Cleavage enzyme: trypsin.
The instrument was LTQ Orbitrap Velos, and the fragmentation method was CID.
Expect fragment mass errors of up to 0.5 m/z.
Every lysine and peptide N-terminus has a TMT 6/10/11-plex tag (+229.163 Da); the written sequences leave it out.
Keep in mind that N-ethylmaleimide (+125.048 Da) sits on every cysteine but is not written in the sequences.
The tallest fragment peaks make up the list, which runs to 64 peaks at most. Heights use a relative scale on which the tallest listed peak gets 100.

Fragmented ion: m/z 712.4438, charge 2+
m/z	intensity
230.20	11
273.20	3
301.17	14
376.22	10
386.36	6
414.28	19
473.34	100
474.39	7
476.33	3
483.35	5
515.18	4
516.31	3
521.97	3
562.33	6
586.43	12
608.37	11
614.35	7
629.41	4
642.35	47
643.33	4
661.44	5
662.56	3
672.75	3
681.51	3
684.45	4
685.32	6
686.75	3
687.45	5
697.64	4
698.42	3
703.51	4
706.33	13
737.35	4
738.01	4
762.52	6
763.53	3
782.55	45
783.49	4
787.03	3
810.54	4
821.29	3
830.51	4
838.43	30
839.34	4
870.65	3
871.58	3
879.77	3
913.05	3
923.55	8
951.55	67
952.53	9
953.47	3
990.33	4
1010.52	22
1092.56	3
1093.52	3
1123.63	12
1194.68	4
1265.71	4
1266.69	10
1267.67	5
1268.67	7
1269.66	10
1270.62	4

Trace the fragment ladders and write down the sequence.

The precursor appears at m/z 712.4438 with charge 2+; its neutral mass is 1422.873 Da.

Reading the y ions from the C-terminus, with water plus a proton (19.018) as the start:
y1 376.22: +357.20 = K(+229.16)
y2 473.34: +97.12 = P
y3 586.43: +113.09 = L/I
y5 782.55: +196.12 = perhaps P + V (order unknown)
y6 1010.52: +227.97 = C(+125.05)
y7 1123.63: +113.11 = L/I
Whole peptide (MH+) minus the last y ion: 300.25 = A with the terminal +229.16

Series: b; read from: N-terminus; start: a proton (1.007):
b1 301.17: +300.16 = A with the terminal +229.16
b2 414.28: +113.11 = L/I
b3 642.35: +228.07 = C(+125.05)
b5 838.43: +196.08 = perhaps P + V (order unknown)
b6 951.55: +113.12 = L/I
(MH+ - H2O) less the final b ion: 454.32 = perhaps K(+229.16) + P (order unknown)

Combined: ALC[196.08 Da]LPK. These steps give only the mass of each gap. L stands for leucine or isoleucine, which have the same mass.

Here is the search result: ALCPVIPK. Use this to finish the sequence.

The gap of 196.08 is PV, calculated 196.121.
The peptide's calculated mass is 1422.867 Da.

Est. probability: 0.99
Assigned peaks: a1 273.20 | b1 301.17 | y1 376.22 | a2 386.36 | b2 414.28 | y2 473.34 | y2 M+1 474.39 | y7^2 562.33 | y3 586.43 | a3 614.35 | b3 642.35 | b3 M+1 643.33 | p-18^2 703.51 | y5 782.55 | y5 M+1 783.49 | b5 838.43 | b5 M+1 839.34 | a6 923.55 | b6 951.55 | b6 M+1 952.53 | y6 1010.52 | y7 1123.63